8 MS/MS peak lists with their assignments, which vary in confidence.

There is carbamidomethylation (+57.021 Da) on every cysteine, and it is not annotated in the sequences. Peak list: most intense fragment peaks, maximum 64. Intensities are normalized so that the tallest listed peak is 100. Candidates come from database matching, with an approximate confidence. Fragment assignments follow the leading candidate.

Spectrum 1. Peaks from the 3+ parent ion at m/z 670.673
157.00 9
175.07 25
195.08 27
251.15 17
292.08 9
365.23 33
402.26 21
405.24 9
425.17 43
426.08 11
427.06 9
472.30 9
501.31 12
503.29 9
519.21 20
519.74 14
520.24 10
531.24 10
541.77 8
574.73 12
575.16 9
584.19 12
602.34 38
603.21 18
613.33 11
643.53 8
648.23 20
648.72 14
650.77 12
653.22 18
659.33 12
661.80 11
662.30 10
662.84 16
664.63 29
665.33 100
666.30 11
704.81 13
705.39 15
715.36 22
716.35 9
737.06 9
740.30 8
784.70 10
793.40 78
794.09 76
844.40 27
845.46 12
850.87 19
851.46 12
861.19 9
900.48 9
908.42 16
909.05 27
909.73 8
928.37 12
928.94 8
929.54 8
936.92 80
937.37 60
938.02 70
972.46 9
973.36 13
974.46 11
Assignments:
- 175.07: y1 +R
- 402.26: y3 +IN
- 531.24: y4 +E
- 602.34: y5 +A
- 715.36: y6 +I
- 844.40: y7 +E
- 972.46: y8 +Q
- 659.33: y11++ +N(deam)TK
- 737.06: y12++ +R
- 793.40: y13++ +L
- 850.87: y14++ +D
- 908.42: y15++ +D
- 936.92: y16++ +G
- 195.08: b2 +HG
- 425.17: b4 +DD
- 405.24: b7++ +LRN(deam)
- 519.74: b9++ +TK
- 648.23: b11++ +QE
- 704.81: b12++ +I
- 740.30: b13++ +A
- 292.08: b3-H2O
- 574.73: b10-H2O++ or b15+++
- 426.08: b4 isotope
- 603.21: y5 isotope
- 716.35: y6 isotope
- 845.46: y7 isotope
Peptide candidates: {"HGDDLRN(deam)TKQEIAEINR": "low", "HGDDLRNTKQ(deam)EIAEINR": "low"}
The peaks do not settle the modification site.

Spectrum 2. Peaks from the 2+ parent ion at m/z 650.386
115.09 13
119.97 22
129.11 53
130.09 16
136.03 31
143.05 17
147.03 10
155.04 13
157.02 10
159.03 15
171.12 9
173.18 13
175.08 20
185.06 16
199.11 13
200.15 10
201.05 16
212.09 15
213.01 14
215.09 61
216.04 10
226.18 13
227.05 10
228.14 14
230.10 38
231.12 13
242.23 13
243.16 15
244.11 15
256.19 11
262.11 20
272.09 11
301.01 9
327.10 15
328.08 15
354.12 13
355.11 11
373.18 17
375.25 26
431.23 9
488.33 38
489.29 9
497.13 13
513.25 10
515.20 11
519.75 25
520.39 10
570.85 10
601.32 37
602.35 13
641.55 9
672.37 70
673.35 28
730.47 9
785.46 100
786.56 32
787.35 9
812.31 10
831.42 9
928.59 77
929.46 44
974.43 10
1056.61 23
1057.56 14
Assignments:
- 175.08: y1 +R
- 262.11: y2 +S
- 375.25: y3 +I
- 488.33: y4 +L
- 601.32: y5 +L
- 672.37: y6 +A
- 785.46: y7 +L
- 928.59: y8 +E(me)
- 1056.61: y9 +Q
- 143.05: b2 +AA
- 515.20: b5 +TQE(me)
- 812.31: b8 +LAL
- 157.02: y1-H2O
- 226.18: b3-H2O
- 354.12: b4-H2O
- 497.13: b5-H2O
- 115.09: a2
- 641.55: prec-H2O++
- 489.29: y4 isotope
- 602.35: y5 isotope
- 673.35: y6 isotope
- 786.56: y7 isotope
- 929.46: y8 isotope
- 1057.56: y9 isotope
Peptide candidates: {"AATQE(me)LALLISR": "fairly high"}
Species: Homo sapiens

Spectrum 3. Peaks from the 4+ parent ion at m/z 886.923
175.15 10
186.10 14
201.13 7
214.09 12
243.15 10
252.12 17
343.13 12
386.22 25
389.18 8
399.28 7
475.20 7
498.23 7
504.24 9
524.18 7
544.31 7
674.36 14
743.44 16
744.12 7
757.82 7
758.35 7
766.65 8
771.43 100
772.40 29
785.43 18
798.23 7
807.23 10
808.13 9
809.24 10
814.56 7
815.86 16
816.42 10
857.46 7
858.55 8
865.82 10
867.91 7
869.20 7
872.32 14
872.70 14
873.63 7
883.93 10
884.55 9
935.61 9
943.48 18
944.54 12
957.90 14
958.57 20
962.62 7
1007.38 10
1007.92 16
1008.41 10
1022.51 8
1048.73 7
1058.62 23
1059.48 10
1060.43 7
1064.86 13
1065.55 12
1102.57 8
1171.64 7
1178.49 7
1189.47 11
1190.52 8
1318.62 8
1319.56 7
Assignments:
- 175.15: y1 +R
- 389.18: y3 +LT
- 504.24: y4 +D
- 674.36: y6 +GI
- 771.43: y7 +P
- 386.22: y7++
- 872.70: y8 +T
- 943.48: y9 +A
- 1058.62: y10 +D
- 1189.47: y11 +M
- 1318.62: y12 +E
- 252.12: b2 +NH
- 524.18: b4 +E(me)E
- 798.23: b6 +E(me)M
- 1064.86: b18++
- 1178.49: b20++ +VE
- 1171.64: y11-H2O
- 766.65: b12++ or y14++
- 815.86: y15++ or b13++
- 1007.38: b17++ or y19++
- 772.40: y7 isotope
- 873.63: y8 isotope
- 944.54: y9 isotope
- 1059.48: y10 isotope
- 1190.52: y11 isotope
- 1319.56: y12 isotope
Peptide candidates: {"NHE(me)EE(me)MKEFSNQVVGQVNVEMDATPGIDLTR": "very low", "NHEE(me)E(me)MKEFSNQVVGQVNVEMDATPGIDLTR": "very low", "NHE(me)EEMKE(me)FSNQVVGQVNVEMDATPGIDLTR": "very low", "NHEE(me)EMKE(me)FSNQVVGQVNVEMDATPGIDLTR": "very low"}
The peaks do not settle the modification site.

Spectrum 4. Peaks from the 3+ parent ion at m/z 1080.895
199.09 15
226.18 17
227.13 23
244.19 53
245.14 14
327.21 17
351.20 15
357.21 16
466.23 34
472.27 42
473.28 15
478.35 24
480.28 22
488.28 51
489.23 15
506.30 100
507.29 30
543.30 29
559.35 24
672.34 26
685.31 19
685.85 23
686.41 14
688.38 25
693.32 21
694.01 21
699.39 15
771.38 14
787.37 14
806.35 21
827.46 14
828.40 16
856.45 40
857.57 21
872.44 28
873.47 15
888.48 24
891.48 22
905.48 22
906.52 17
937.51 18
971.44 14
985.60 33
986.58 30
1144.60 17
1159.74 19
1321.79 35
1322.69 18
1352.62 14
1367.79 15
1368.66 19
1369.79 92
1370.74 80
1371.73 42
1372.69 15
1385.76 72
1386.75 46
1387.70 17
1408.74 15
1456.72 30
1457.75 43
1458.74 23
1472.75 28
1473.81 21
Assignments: no ion series assigned
Peptide candidates: no reliable match

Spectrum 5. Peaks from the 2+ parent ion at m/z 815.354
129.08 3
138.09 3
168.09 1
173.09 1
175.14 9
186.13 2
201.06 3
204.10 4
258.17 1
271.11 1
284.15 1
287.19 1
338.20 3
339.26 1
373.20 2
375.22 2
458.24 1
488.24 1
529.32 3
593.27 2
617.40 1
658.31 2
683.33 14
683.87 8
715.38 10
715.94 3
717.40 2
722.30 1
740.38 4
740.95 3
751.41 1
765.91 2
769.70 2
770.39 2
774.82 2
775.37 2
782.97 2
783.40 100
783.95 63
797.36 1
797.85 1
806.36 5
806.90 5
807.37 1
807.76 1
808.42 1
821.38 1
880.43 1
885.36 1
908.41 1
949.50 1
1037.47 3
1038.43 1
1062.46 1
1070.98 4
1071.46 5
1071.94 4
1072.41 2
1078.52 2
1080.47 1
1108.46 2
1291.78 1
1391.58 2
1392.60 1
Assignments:
- 175.14: y1 +R
- 375.22: y3 +AE
- 593.27: y5 +AM(ox)
- 715.38: y11++
- 201.06: b2 +AE
- 908.41: b7
- 1037.47: b8 +E
- 717.40: a6
- 806.36: prec-H2O++
- 1038.43: b8 isotope
Peptide candidates: {"AEMREQYEAM(ox)AER": "fairly high"}
Species: Homo sapiens
Peptide ends: one end was not made by the enzyme

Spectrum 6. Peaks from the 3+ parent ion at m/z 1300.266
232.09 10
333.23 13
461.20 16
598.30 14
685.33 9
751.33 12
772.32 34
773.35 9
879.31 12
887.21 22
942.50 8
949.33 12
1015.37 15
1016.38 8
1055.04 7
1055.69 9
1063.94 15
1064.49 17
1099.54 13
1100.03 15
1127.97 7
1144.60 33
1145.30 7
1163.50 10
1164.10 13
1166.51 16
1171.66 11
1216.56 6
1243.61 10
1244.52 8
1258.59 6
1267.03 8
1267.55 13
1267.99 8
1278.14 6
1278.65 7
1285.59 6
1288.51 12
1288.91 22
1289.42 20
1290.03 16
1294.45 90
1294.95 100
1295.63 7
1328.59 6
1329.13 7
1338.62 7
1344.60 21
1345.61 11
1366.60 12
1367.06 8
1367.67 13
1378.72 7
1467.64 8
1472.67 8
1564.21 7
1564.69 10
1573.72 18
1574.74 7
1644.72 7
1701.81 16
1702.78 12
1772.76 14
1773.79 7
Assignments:
- 232.09: y2 +GR
- 333.23: y3 +T
- 461.20: y4 +Q
- 598.30: y5 +H
- 685.33: y6 +S
- 772.32: y7 +S
- 1015.37: y9 +QD
- 1243.61: y11 +VE
- 1344.60: y12 +T
- 1472.67: y13 +Q
- 1573.72: y14 +T
- 1644.72: y15 +A
- 1701.81: y16 +G
- 1772.76: y17 +A
- 1216.56: y24++
- 1267.03: y25++ +T
- 1367.06: y27++ +TV
- 1171.66: y34+++
- 751.33: b6
- 879.31: b7 +Q
- 1166.51: b10 +TGE
- 1267.55: b11 +T
- 1366.60: b12 +V
- 1467.64: b13 +T
- 949.33: b18++
- 1064.49: b20++ +TQ
- 1099.54: b21++ +A
- 1127.97: b22++ +G
- 1163.50: b23++ +A
- 1278.14: b25++ +TQ
- 1328.59: b26++ +T
- 1564.69: b30++
- 1055.04: b20-H2O++
- 1338.62: a12
- 887.21: y17++ or y8
- 1144.60: y22++ or y10
- 1294.45: prec-H2O+++
- 773.35: y7 isotope
- 1016.38: y9 isotope
- 1244.52: y11 isotope
- 1345.61: y12 isotope
- 1702.78: y16 isotope
- 1773.79: y17 isotope
Peptide candidates: {"E(me)QDRAHQTGETVTGSGTQTQAGATQTVEQDSSHQTGR": "low", "EQDR(me)AHQTGETVTGSGTQTQAGATQTVEQDSSHQTGR": "very low", "EQD(me)RAHQTGETVTGSGTQTQAGATQTVEQDSSHQTGR": "very low"}
The peaks do not settle the modification site.
Species: Homo sapiens

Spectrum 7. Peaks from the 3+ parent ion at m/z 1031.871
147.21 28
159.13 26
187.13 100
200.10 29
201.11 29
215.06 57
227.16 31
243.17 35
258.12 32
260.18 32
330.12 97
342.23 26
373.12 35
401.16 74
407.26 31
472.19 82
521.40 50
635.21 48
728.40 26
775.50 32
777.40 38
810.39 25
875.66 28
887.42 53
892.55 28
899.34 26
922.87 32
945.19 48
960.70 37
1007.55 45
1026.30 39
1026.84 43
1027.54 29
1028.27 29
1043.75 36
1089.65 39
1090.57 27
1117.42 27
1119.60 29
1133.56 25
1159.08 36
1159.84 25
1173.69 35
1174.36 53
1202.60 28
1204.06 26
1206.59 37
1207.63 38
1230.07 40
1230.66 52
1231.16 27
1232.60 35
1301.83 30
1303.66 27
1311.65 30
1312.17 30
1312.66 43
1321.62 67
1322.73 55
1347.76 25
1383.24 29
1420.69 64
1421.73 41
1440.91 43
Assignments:
- 147.21: y1 +K
- 260.18: y2 +L
- 407.26: y3 +F
- 521.40: y4 +N
- 777.40: y6 +E(me)I
- 892.55: y7 +D
- 1119.60: y9 +LN
- 1206.59: y10 +S
- 1321.62: y11 +D
- 1420.69: y12 +V
- 810.39: y14++ +AK
- 1173.69: y20++
- 1230.07: y21++ +L
- 1312.17: y22++ +Y
- 1383.24: y24++ +AA
- 960.70: y25+++ +D
- 215.06: b2 +DV
- 330.12: b3 +D
- 401.16: b4 +A
- 201.11: b4++
- 472.19: b5 +A
- 635.21: b6 +Y
- 1089.65: b10
- 1232.60: b11 +E(me)
- 887.42: b16++
- 1159.08: b21++
- 1303.66: y11-H2O
- 187.13: a2
- 1090.57: b10 isotope
- 1322.73: y11 isotope
- 1421.73: y12 isotope
Peptide candidates: {"DVDAAYLNKVE(me)LEAKVDSLNDE(me)INFLK": "medium", "DVDAAYLNKVELE(me)AKVDSLNDE(me)INFLK": "very low"}
The peaks do not settle the modification site.
Species: Homo sapiens

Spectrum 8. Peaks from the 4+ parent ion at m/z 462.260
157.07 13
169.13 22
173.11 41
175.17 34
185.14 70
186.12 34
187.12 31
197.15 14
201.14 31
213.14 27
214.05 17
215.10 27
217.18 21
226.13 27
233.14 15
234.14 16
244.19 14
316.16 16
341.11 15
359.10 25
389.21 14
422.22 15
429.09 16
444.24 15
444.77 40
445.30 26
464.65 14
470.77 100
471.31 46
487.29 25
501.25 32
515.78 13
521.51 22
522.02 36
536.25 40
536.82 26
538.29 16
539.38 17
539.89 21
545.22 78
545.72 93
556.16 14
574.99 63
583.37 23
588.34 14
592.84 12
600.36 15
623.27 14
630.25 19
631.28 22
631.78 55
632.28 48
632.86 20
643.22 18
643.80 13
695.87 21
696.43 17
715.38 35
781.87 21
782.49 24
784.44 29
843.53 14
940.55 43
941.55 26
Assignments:
- 175.17: y1 +R
- 444.24: y3 +LR
- 501.25: y8++
- 574.99: y9++ +F
- 631.78: y10++ +N
- 695.87: y11++ +K
- 464.65: y11+++
- 781.87: y13++ +GD
- 545.72: y14+++ +A
- 583.37: y15+++ +L
- 213.14: b2 +VL
- 341.11: b4 +AG
- 630.25: b12++
- 185.14: a2
Peptide candidates: {"VLAGDKNFITAEE(me)LRR": "low", "VLAGDKNFITAE(me)ELRR": "very low", "VLAGDKNFITAEELR(me)R": "very low"}
The peaks do not settle the modification site.
Species: Homo sapiens

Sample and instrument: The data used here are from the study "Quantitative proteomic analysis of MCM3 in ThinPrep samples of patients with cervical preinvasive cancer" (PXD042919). organism=Homo sapiens. Enzyme: trypsin. Expect fragment mass errors of up to 0.5 m/z.